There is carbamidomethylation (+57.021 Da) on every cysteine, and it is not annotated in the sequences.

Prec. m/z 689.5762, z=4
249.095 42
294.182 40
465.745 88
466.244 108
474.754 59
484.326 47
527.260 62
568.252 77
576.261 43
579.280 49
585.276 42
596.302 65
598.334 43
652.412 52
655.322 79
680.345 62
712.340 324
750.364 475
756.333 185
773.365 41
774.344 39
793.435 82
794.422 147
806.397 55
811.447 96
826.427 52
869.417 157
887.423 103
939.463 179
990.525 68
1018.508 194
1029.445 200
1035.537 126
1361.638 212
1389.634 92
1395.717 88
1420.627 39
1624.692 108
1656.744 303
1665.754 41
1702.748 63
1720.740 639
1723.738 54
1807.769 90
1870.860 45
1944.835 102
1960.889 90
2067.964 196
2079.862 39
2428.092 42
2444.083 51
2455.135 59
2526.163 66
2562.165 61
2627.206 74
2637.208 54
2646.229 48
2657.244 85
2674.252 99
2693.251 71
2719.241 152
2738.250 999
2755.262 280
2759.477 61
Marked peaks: 294.182 -> y2, 750.364 -> y6, 887.423 -> y7, 1720.740 -> y14, 1807.769 -> y15, 1944.835 -> y16, 773.365 -> y19+++, 2455.135 -> y20, 2526.163 -> y21, 2627.206 -> y22, 585.276 -> b5, 811.447 -> b7, 474.754 -> b8++, 1035.537 -> b9, 712.340 -> b13++, 869.417 -> y7-H2O, 1656.744 -> y14-CH4SO, 1702.748 -> y14-H2O, 568.252 -> b5-NH3, 680.345 -> b6-H2O, 793.435 -> b7-H2O, 794.422 -> b7-NH3, 465.745 -> b8-H2O++, 466.244 -> b8-NH3++, 1018.508 -> b9-NH3, 1665.754 -> b15-NH3, 2444.083 -> b21-H2O, 2755.262 -> precursor
Rank 1: QTAHFLLHSPGM(ox)SVCWHPEETFK (confident, 99%)
Modified residues: oxidation on M12
Precursor error: +2.7 ppm
Intensity explained: 51%
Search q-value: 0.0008
Protein: Nucleoporin Nup37 (Nup37, Q9CWU9)
Species: Mus musculus

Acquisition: Sampled organism(s): Mus musculus. Sample details: treatment: proximity-dependent biotinylation of Lima1 interactors; extract: anti-biotin antibody enrichment of biotinylated peptides. enzyme=trypsin. Acquisition instrument: timsTOF Pro. Charge deconvolution was applied to those fragments whose charge was readable.